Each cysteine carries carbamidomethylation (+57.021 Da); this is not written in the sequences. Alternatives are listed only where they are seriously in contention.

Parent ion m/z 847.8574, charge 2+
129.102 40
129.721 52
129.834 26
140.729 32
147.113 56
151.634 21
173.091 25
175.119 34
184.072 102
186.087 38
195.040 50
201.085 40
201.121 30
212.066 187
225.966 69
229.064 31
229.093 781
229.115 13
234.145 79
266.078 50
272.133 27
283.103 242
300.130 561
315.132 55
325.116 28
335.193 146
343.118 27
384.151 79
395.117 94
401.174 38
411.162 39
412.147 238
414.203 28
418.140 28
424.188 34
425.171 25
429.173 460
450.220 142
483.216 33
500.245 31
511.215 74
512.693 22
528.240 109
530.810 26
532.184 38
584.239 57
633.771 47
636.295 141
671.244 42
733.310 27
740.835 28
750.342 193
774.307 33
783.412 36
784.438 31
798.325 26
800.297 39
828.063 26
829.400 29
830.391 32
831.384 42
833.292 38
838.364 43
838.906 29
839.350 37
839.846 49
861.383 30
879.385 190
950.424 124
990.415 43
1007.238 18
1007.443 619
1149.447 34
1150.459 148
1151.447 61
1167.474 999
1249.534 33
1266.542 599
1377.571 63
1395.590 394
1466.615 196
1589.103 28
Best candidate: NNAEVCGAENWDTSK 99%
Molecular formula: C68H103N21O28S; Intensity explained: 83%; Cleavages seen: 13 of 14; Organism: Scophthalmus maximus; Precursor neutral mass: 1693.700 Da; Order taken from the database: none
Annotated peaks: 147.11 y1, 234.15 y2, 335.19 y3, 450.22 y4, 636.30 y5, 750.34 y6, 879.39 y7, 950.42 y8, 1007.44 y9, 1167.47 y10, 584.24 y10²⁺, 1266.54 y11, 633.77 y11²⁺, 1395.59 y12, 1466.62 y13, 229.09 b2, 300.13 b3, 429.17 b4, 528.24 b5, 129.10 y1-H2O, 733.31 y6-NH3, 861.38 y7-H2O, 990.42 y9-NH3, 1149.45 y10-H2O, 1150.46 y10-NH3, 1377.57 y12-H2O, 212.07 b2-NH3, 283.10 b3-NH3, 411.16 b4-H2O, 412.15 b4-NH3, 511.22 b5-NH3, 671.24 b6-NH3, 798.33 b8-H2O, 272.13 a3, 500.25 a5, 839.35 precursor-NH3²⁺, 173.09 internal AE-CO, 186.09 internal NA, 201.09 internal AE, 315.13 internal NAE, 418.14 internal CGAE, 839.85 precursor-NH3²⁺ 13C

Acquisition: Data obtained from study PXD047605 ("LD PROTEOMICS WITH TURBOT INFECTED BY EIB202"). Taxonomy: Scophthalmus maximus. Conditions of this sample: material: liver lipid droplets; time: 48 hours post-injection; treatment: PBS injection (control). The protease used was trypsin. Instrument = Q Exactive HF; fragmentation = HCD.